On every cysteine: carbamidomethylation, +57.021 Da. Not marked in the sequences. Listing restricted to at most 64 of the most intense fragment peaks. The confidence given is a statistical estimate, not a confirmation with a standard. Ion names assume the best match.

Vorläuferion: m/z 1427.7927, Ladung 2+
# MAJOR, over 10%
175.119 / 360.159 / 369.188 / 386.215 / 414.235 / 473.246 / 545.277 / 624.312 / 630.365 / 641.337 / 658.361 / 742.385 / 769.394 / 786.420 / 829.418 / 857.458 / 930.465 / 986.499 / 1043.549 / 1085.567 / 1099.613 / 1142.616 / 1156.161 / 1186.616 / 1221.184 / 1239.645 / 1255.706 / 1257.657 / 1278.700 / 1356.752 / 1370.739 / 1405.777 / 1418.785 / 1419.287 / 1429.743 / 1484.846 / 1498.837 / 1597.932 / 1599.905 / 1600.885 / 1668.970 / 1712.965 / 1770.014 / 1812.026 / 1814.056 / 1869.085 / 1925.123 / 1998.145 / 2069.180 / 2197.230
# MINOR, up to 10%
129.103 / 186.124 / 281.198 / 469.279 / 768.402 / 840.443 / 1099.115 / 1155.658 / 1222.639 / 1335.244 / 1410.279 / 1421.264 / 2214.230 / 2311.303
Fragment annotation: y1+ +R = 175.119 | y3+ +PN = 386.215 | y4+ +S = 473.246 | y6+ +PA = 641.337 | y7+ +T = 742.385 | y8+ +S = 829.418 | y9+ +T = 930.465 | y10+ +I = 1043.549 | y11+ +V = 1142.616 | y12+ +L = 1255.706 | y13+ +T = 1356.752 | y14+ +K = 1484.846 | y15+ +L = 1597.932 | y16+ +A = 1668.970 | y17+ +T = 1770.014 | y18+ +V = 1869.085 | y19+ +E = 1998.145 | y20+ +A = 2069.180 | y21+ +Q = 2197.230 | y21++ = 1099.115 | y22++ +L = 1155.658 | y23++ +M = 1221.184 | y24++ +D = 1278.700 | y25++ +I = 1335.244 | b2+ +GK = 186.124 | b4+ +ID = 414.235 | b5+ +M = 545.277 | b6+ +L = 658.361 | b7+ +Q = 786.420 | b8+ +A = 857.458 | b9+ +E = 986.499 | b10+ +V = 1085.567 | b11+ +T = 1186.616 | b12+ +A = 1257.657 | b13+ +L = 1370.739 | b14+ +K = 1498.837 | b16+ +TL = 1712.965 | b17+ +V = 1812.026 | b18+ +I = 1925.123 | b21+ +TST = 2214.230 | b22+ +P = 2311.303 | b22++ = 1156.161 | y3-NH3+ = 369.188 | y6-NH3+ = 624.312 | b3-H2O+ = 281.198 | b7-H2O+ = 768.402 | b7-NH3+ = 769.394 | b12-H2O+ = 1239.645 | a6+ = 630.365 | parent-H2O++ = 1418.785 | parent-NH3++ = 1419.287 | int(IDM) = 360.159 | y21++ isotope = 1099.613
Proposed peptide: GKIDMLQAEVTALKTLVITSTPASPNR
Reliability: 99%
Mass error: +2.6 ppm
Backbone bonds with an ion: 24 of 26
Source protein: Guanine nucleotide exchange factor for Rab-3A (RAB3IL1, Q8TBN0)
Position in protein: 145-171
Protein's organism: Homo sapiens
Measured neutral mass: 2853.571 Da

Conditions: The sample was sourced from Homo sapiens. Protease used: trypsin. MS2 fragmentation method: HCD.